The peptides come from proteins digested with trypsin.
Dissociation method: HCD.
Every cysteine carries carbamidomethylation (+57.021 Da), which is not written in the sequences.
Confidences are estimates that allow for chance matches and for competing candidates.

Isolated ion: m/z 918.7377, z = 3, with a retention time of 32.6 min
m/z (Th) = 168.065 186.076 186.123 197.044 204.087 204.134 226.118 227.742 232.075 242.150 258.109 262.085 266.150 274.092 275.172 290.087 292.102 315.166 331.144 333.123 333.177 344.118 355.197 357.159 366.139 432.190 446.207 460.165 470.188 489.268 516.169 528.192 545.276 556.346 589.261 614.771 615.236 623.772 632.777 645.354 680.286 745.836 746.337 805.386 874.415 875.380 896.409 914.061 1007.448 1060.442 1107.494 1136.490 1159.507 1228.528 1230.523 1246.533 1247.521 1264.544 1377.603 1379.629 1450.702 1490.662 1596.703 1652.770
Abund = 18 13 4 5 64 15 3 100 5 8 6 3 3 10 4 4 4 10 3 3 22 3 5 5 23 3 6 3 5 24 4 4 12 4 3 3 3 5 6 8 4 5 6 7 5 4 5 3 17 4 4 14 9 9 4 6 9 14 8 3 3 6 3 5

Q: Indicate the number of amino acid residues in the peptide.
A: 27 amino acid residues.

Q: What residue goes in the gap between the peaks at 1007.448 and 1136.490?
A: Delta = 129.042; match: glutamate (E) (residue mass 129.043).

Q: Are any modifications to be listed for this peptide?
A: The answer is no.

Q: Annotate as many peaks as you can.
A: 489.268 (y5); 333.177 (y3); 1007.448 (y10); 204.134 (y2); 1264.544 (y12); 1136.490 (y11); 545.276 (b5); 315.166 (y3-H2O); 1247.521 (y12-NH3); 1228.528 (b13-H2O); 1159.507 (b12); 1377.603 (prec²⁺); 645.354 (y7); 805.386 (y8); 632.777 (y12²⁺); 1490.662 (b15); 746.337 (y14-H2O²⁺ M+1); 446.207 (b4); 1246.533 (b13); 623.772 (y12-H2O²⁺); 357.159 (b3-H2O); 745.836 (y14-H2O²⁺); 186.123 (y2-H2O); 1060.442 (b11); 460.165 (internal-QESD); 333.123 (internal-TCA); 331.144 (internal-CAV); 344.118 (internal-DGGN); 432.190 (internal-TCAV)

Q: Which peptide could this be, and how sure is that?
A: LTCAVGDGGNDVSMIQESDCGVGVEGK (prob. 0.99)

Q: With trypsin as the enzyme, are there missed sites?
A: The peptide contains none.

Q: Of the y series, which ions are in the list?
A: y2, y3, y5, y7, y8, y10, y11 and y12.

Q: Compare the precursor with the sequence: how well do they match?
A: Theoretical m/z = 918.7387, thus error = -1.1 ppm.

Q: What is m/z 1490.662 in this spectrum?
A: Peak m/z 1490.662 -> b15: the first 15 residues (LTCAVGDGGNDVSMI), charge 1+.